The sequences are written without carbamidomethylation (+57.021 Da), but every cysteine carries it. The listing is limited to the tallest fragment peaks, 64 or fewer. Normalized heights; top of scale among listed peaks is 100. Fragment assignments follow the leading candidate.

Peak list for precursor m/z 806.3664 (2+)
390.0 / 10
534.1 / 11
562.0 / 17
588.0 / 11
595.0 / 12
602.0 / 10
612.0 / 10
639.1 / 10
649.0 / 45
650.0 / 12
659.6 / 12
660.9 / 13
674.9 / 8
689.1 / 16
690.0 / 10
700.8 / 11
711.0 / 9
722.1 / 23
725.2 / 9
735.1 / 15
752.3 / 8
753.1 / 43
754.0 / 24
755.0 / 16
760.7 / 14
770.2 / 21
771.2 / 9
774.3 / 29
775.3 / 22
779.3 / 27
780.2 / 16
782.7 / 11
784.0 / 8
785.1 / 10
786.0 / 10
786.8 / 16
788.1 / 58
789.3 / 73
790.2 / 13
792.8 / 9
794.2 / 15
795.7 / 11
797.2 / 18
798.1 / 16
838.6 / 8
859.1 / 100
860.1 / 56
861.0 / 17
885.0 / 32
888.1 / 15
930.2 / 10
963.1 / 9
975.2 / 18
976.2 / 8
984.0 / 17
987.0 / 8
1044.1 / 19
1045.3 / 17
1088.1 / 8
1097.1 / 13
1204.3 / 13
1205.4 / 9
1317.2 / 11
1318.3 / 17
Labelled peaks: 562.0 [y5]; 649.0 [y6]; 859.1 [y8]; 930.2 [y9]; 987.0 [y10]; 1044.1 [y11]; 1317.2 [y13]; 753.1 [b7]; 963.1 [b9]; 735.1 [b7-H2O]; 390.0 [y3 or b3-H2O]; 1204.3 [y12 or b12-H2O]; 797.2 [parent-H2O 2+]; 650.0 [y6 isotope]; 754.0 [b7 isotope]; 860.1 [y8 isotope]
Potential peptides: {"FM(ox)LCGGAPLSGDSQR": "99%"}
Theoretical neutral mass: 1610.7181 Da | Precursor error: +0.1 ppm | Share of listed intensity explained: 35% | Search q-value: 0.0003

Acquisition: Proteins were cut into peptides with trypsin. Fragmentation used: CID. Expect fragment mass errors of up to 0.5 m/z.